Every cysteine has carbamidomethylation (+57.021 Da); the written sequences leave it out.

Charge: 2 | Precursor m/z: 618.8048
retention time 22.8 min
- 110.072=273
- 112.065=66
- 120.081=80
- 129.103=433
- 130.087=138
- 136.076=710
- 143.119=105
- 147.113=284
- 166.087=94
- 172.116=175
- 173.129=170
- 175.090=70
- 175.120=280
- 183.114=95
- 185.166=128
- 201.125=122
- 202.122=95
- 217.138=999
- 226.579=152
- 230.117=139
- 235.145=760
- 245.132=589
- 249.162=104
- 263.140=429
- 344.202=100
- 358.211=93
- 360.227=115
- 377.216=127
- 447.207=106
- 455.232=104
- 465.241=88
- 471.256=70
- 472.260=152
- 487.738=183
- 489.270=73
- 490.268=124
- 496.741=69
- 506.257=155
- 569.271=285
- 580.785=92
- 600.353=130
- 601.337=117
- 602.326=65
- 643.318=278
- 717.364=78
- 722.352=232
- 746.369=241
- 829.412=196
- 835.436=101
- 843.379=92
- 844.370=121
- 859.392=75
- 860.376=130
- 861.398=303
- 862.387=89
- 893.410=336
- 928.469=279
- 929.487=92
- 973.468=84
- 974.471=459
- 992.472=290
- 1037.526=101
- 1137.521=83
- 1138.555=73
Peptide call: MLVM[Oxidation]EQENVK
Probability correct: 99%
Modified residues: oxidation on M4; Mass error: +4.9 ppm; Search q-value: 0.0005; Precursor neutral mass: 1235.595 Da; Order taken from the database: M1-L2, E5-Q6, N8-V9
Assigned peaks: a2 = 217.138, b2 = 245.132, y8-H2O = 974.471, y1-H2O = 129.103, y7 = 893.410, y8 = 992.472, y1 = 147.113, y6 = 746.369, y7-CH4SO = 829.412, y8-H2O(2+) = 487.738, y1-NH3 = 130.087, y3 = 360.227, y7(2+) = 447.207, b3 = 344.202, y4 = 489.270, y4-H2O = 471.256, y8(2+) = 496.741

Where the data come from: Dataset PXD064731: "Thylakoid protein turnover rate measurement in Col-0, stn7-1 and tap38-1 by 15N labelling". Material from Arabidopsis thaliana was analysed. Recorded for this sample: strain: Col-0; genotype: wild type; treatment: 15N metabolic labelling. The peptides come from proteins digested with trypsin. Fragment spectra were generated by HCD and measured on Orbitrap Exploris 240.